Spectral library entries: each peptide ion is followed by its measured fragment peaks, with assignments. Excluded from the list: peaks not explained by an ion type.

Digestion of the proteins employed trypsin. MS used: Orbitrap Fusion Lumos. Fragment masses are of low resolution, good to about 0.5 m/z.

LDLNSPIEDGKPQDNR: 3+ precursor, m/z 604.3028
201.2 (9) "a(2)"
229.2 (15) "b(2)"
289.2 (18) "y(2)"
315.3 (6) "y(5)++"
342.3 (4) "b(3)"
407.9 (5) "y(7)++"
465.5 (4) "y(8)++"
525.3 (5) "b(5)-H2O"
530.0 (13) "y(9)++"
543.3 (6) "b(5)"
586.5 (13) "y(10)++"
629.4 (58) "y(5)"
635.1 (100) "y(11)++"
640.4 (11) "b(6) or b(12)++"
669.6 (12) "y(12)-H2O++"
678.6 (62) "y(12)++"
726.7 (24) "y(13)-H2O++ or y(13)-NH3++"
735.7 (53) "y(13)++"
757.5 (4) "y(6)"
792.2 (49) "y(14)++"
814.5 (20) "y(7)"
840.8 (11) "y(15)-H2O++ or y(15)-NH3++"
849.7 (36) "y(15)++"
929.5 (19) "y(8)"
980.5 (11) "b(9)-NH3"
1040.6 (4) "y(9)-H2O"
1058.5 (26) "y(9)"
1171.6 (7) "y(10)"
1268.7 (17) "y(11)"
Match probability: 99%

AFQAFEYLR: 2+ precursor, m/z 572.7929
175.1 (5) "y(1)"
191.1 (26) "a(2)"
219.1 (13) "b(2)"
288.3 (4) "y(2)"
347.2 (16) "b(3)"
364.2 (4) "y(5)++"
418.3 (6) "b(4)"
451.3 (12) "y(3)"
454.9 (38) "y(7)-H2O++"
562.5 (5) "y(4)-H2O"
580.4 (24) "y(4)"
727.4 (67) "y(5)"
728.4 (16) "y(5) isotope"
798.4 (100) "y(6)"
799.4 (24) "y(6) isotope"
909.5 (32) "y(7)-NH3"
910.6 (4) "y(7)-NH3 isotope"
926.5 (86) "y(7)"
927.5 (23) "y(7) isotope"
Match probability: 99%

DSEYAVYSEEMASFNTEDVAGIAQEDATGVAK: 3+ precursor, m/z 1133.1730
218.3 (8) "y(2)"
314.2 (10) "b(3)-H2O"
332.2 (10) "b(3)"
374.4 (10) "y(4)"
460.2 (8) "y(9)++"
475.4 (14) "y(5)"
495.3 (13) "b(4)"
546.4 (16) "y(6)"
548.3 (19) "b(5)-H2O"
566.3 (32) "b(5)"
637.4 (6) "a(6)"
647.4 (12) "b(6)-H2O"
661.4 (19) "y(7)"
665.4 (28) "b(6)"
772.4 (10) "y(8)-H2O"
790.5 (23) "y(8)"
800.5 (7) "a(7)"
810.5 (9) "b(7)-H2O"
828.4 (13) "b(7)"
900.5 (8) "y(9)-H2O"
901.5 (17) "y(9)-NH3"
915.5 (7) "b(8)"
918.6 (33) "y(9)"
971.5 (8) "y(10)-H2O"
989.6 (100) "y(10)"
1026.5 (9) "b(9)-H2O"
1102.7 (22) "y(11)"
1141.6 (10) "y(12)-H2O"
1159.7 (90) "y(12)"
1173.5 (14) "b(10)"
1212.6 (8) "y(13)-H2O"
1230.7 (76) "y(13)"
1304.5 (8) "b(11)"
1329.7 (18) "y(14)"
1357.6 (6) "b(12)-H2O"
1375.5 (9) "b(12)"
1444.8 (24) "y(15)"
1573.8 (14) "y(16)"
1674.9 (11) "y(17)"
1788.9 (11) "y(18)"
Match probability: 99%

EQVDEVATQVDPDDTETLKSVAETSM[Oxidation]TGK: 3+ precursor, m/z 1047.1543
240.2 (13) "b(2)-H2O"
258.1 (13) "b(2)"
339.3 (9) "b(3)-H2O"
357.2 (6) "b(3)"
454.3 (15) "b(4)-H2O"
472.3 (6) "b(4)"
539.3 (7) "y(5)"
583.3 (15) "b(5)-H2O"
601.3 (12) "b(5)"
640.4 (10) "y(6)"
672.4 (6) "a(6)"
682.4 (8) "b(6)-H2O"
700.4 (8) "b(6)"
754.4 (6) "b(7)-NH3"
769.4 (8) "y(7)"
799.8 (8) "y(15)++"
840.5 (17) "y(8)"
857.7 (7) "y(16)++"
939.5 (8) "y(9)"
954.8 (14) "y(18)-H2O++"
963.8 (100) "y(18)++"
1021.2 (34) "y(19)++"
1026.5 (29) "y(10)"
1070.8 (27) "y(20)++"
1125.8 (20) "y(21)-H2O++"
1134.9 (9) "y(21)++"
1154.6 (21) "y(11)"
1185.4 (32) "y(22)++"
1211.8 (11) "y(23)-H2O++"
1220.8 (37) "y(23)++"
1267.7 (9) "y(12)"
1269.9 (13) "y(24)++"
1368.8 (12) "y(13)"
1392.4 (11) "y(26)++"
1442.0 (7) "y(27)++"
1497.8 (6) "y(14)"
1598.8 (12) "y(15)"
1713.9 (7) "y(16)"
1926.0 (29) "y(18)"
Match probability: 99%

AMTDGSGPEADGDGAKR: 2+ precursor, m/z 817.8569
175.1 (15) "y(1) or a(2)"
203.1 (9) "b(2)"
431.3 (26) "y(4)"
508.3 (14) "y(10)++"
536.8 (13) "y(11)++"
545.3 (14) "b(6)-H2O"
580.5 (10) "y(12)++"
602.3 (9) "b(7)-H2O"
603.4 (43) "y(6)"
609.0 (35) "y(13)++"
657.5 (12) "y(14)-H2O++"
666.5 (20) "y(14)++"
708.0 (19) "y(15)-H2O++"
717.4 (56) "b(8)"
718.4 (22) "y(7)"
782.5 (12) "y(16)++"
789.4 (39) "y(8)"
809.0 (52) "prec-H2O++"
918.5 (11) "y(9)"
997.5 (7) "y(10)-H2O"
1015.5 (86) "y(10)"
1054.5 (8) "y(11)-H2O"
1072.6 (100) "y(11)"
1141.6 (7) "y(12)-H2O"
1159.7 (33) "y(12)"
1198.6 (10) "y(13)-H2O"
1216.6 (49) "y(13)"
1313.7 (7) "y(14)-H2O"
1331.7 (36) "y(14)"
1414.8 (7) "y(15)-H2O"
1432.7 (33) "y(15)"
Match probability: 99%